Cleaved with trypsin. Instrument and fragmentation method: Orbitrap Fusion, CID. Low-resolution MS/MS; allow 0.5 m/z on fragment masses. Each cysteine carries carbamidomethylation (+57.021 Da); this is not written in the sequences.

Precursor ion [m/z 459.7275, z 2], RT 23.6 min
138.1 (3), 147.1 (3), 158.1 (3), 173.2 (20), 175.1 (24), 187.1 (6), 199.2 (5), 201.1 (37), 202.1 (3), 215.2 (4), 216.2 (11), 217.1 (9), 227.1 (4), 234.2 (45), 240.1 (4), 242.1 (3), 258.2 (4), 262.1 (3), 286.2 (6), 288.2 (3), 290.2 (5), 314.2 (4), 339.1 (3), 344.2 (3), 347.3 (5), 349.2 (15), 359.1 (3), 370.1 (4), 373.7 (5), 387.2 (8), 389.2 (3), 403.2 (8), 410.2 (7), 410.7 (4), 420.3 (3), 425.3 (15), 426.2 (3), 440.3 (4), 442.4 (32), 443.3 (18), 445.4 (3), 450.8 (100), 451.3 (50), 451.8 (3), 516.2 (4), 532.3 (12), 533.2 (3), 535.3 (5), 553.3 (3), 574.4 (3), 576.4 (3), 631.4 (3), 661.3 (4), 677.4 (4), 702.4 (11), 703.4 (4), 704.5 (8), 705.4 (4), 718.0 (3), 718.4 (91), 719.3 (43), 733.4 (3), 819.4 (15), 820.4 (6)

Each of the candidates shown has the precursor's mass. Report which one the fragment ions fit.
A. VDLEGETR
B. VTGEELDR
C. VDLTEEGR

B, that is, VTGEELDR. Matched b and y ion counts: 5 for A, 12 for B and 5 for C.

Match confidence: confident, 99%
Fragment ions: [(450.8, "precursor-H2O++"), (718.4, "y6"), (719.3, "y6 M+1"), (201.1, "b2"), (175.1, "y1"), (173.2, "a2"), (819.4, "y7"), (532.3, "y4"), (387.2, "b4"), (403.2, "y3"), (820.4, "y7 M+1"), (290.2, "y2"), (661.3, "y5"), (516.2, "b5"), (258.2, "b3"), (240.1, "b3-H2O"), (533.2, "y4 M+1"), (158.1, "y1-NH3")]